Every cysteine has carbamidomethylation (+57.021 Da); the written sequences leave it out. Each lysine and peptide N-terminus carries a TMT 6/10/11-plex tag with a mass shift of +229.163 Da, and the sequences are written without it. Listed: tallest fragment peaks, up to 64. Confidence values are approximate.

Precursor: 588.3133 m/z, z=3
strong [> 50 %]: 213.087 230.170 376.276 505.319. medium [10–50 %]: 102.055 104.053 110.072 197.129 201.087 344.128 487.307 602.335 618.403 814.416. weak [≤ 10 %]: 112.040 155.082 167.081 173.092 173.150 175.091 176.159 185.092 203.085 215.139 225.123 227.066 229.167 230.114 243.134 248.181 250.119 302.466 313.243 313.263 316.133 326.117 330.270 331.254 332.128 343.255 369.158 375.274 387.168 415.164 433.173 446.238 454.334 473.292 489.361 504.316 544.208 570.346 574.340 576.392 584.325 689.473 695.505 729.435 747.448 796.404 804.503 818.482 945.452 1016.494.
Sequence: unknown

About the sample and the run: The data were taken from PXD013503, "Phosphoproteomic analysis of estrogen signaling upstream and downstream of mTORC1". Species sampled: Homo sapiens. Conditions of this sample: strain: MCF-7; material: cells; mixed conditions: estrogen; estrogen plus rapamycin. The instrument used was Q Exactive.